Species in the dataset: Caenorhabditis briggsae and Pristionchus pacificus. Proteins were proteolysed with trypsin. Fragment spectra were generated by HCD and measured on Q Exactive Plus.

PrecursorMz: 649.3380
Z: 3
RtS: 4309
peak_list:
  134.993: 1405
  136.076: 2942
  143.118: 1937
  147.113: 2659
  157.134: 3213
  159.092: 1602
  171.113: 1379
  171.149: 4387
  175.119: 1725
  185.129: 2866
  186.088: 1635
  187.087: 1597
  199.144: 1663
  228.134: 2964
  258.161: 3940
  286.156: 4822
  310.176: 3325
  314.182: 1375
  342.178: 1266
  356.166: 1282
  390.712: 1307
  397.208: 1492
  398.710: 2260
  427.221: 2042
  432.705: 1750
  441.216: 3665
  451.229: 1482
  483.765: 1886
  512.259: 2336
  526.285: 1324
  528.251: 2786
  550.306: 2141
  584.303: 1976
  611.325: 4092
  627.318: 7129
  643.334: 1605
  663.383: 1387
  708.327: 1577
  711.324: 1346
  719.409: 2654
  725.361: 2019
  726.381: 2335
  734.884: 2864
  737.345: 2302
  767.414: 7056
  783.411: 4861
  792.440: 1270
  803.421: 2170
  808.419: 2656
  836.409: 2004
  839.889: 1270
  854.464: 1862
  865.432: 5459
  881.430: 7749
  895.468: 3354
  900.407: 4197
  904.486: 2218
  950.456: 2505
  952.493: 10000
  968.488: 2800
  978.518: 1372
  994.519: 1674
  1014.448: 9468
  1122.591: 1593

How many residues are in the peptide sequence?
It has 19 residues.

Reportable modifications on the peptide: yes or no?
Yes, it carries oxidation on M3.

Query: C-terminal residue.
Lysine, symbol K.

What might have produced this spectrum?
* LAM[Oxidation]QHNIGIGGAGVVAMYK - 99%

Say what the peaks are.
147.11 (y1), 310.18 (y2), 441.22 (y3), 512.26 (y4), 611.33 (y5), 767.41 (y7), 895.47 (y9), 952.49 (y10), 1122.59 (y12), 185.13 (b2), 711.32 (b6), 356.17 (b6++), 881.43 (b8), 994.52 (b9), 432.71 (b8-NH3++), 157.13 (a2), 643.33 (precursor-H2O+++), 186.09 (GGA internal), 228.13 (GIG internal), 136.08 (immonium Y)